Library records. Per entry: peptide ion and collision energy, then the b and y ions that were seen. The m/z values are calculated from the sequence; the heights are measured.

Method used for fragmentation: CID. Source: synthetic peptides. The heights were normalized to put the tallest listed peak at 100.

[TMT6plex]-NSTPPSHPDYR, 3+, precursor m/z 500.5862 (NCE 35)
175.119	2	y1
275.635	2	y4++
338.182	69	y2
344.213	5	b1
387.680	2	y6++
431.245	2	b2
436.206	3	y7++
453.209	6	y3
475.748	12	b7++
484.733	19	y8++
532.293	21	b3
550.262	28	y4
581.788	100	b9++
663.320	1	b10++
687.321	3	y5
774.353	3	y6
813.430	10	b6
871.406	5	y7
968.458	1	y8

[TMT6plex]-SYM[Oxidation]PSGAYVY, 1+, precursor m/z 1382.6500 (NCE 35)
480.266	6	b2
627.301	17	b3
756.356	9	y7
811.386	4	b5
868.407	5	b6
903.392	2	y8
939.444	21	b7
1066.455	2	y9
1102.508	45	b8
1201.576	100	b9

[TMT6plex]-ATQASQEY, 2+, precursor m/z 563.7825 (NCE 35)
182.081	14	y1
301.207	14	b1
311.124	29	y2
402.255	5	b2
439.182	14	y3
526.214	19	y4
530.314	24	b3
597.251	10	y5
601.351	67	b4
688.383	62	b5
816.441	100	b6
945.484	43	b7

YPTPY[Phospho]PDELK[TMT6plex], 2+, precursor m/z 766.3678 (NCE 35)
261.123	1	b2
362.171	7	b3
376.276	46	y1
415.745	4	y5++
459.224	3	b4
489.360	18	y2
537.260	6	y6++
585.786	100	y7++
618.402	26	y3
636.310	53	y8++
684.836	13	y9++
702.253	32	b5
733.429	20	y4
799.306	2	b6
830.482	44	y5
914.333	10	b7
1043.376	17	b8
1073.512	8	y6
1156.460	17	b9
1170.565	12	y7
1271.612	8	y8